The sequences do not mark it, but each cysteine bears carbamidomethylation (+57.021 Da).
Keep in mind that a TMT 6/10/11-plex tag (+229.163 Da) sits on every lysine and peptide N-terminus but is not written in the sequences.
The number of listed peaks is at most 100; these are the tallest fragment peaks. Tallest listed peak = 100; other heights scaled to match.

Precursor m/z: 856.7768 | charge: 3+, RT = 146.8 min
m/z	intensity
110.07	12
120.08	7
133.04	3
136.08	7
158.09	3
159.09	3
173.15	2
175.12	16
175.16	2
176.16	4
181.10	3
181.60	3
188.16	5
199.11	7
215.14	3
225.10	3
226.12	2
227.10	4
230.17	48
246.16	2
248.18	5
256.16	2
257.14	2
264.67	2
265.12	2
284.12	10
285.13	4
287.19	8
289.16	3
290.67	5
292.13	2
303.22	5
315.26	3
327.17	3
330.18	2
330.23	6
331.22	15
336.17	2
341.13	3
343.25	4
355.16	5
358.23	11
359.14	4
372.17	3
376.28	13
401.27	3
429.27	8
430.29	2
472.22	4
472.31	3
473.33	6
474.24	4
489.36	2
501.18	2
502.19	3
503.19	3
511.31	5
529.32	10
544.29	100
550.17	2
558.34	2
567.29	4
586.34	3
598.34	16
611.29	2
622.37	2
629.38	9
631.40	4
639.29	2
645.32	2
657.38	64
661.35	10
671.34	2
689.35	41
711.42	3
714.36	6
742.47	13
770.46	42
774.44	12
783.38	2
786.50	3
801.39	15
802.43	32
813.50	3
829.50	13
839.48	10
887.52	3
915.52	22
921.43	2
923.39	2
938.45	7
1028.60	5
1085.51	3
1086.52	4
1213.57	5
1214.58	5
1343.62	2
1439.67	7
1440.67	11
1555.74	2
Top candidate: TPTCLLLTPEGAFHSFGYTAR (0.99)
Modified residues: only the fixed ones; Elemental formula: C114[13C]4H179N28[15N]O33S; Precursor error: +1.6 ppm; Intensity explained: 45%; Bonds covered: 15 of 20; Precursor neutral mass: 2567.309 Da; Order not fixed by the main ion series: P2-T3, P9-E10, G11-A12, G17-T19
Annotation:
m/z 175.12: y1
m/z 246.16: y2
m/z 567.29: y5
m/z 714.36: y6
m/z 801.39: y7
m/z 938.45: y8
m/z 1085.51: y9
m/z 1213.57: y11
m/z 1439.67: y13
m/z 331.22: b1
m/z 529.32: b3
m/z 689.35: b4
m/z 802.43: b5
m/z 915.52: b6
m/z 1028.60: b7
m/z 158.09: y1-NH3
m/z 330.18: y3-NH3
m/z 783.38: y7-H2O
m/z 921.43: y8-NH3
m/z 511.31: b3-H2O
m/z 671.34: b4-H2O
m/z 303.22: a1
m/z 661.35: a4
m/z 774.44: a5
m/z 887.52: a6
m/z 284.12: int(PEG)
m/z 292.13: int(SFG)
m/z 341.13: int(PTC-H2O)
m/z 355.16: int(PEGA)
m/z 359.14: int(PTC)
m/z 372.17: int(FHS)
m/z 472.22: int(PTCL)
m/z 639.29: int(PEGAFH)
m/z 110.07: imm(H)
m/z 120.08: imm(F)
m/z 133.04: imm(C(cam))
m/z 136.08: imm(Y)
m/z 230.17: intact tag
m/z 1086.52: y9 iso1
m/z 1214.58: y11 iso1
m/z 1440.67: y13 iso1

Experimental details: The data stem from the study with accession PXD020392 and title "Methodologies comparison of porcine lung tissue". The sample was obtained from Sus scrofa domesticus. Sample details: material: lung tissue; tmt mix: control and hydrogen sulfide inhalation lung samples; fraction: fraction 4. Enzyme: trypsin. The mass spectrometer used was Orbitrap Fusion Lumos, with HCD as the fragmentation method.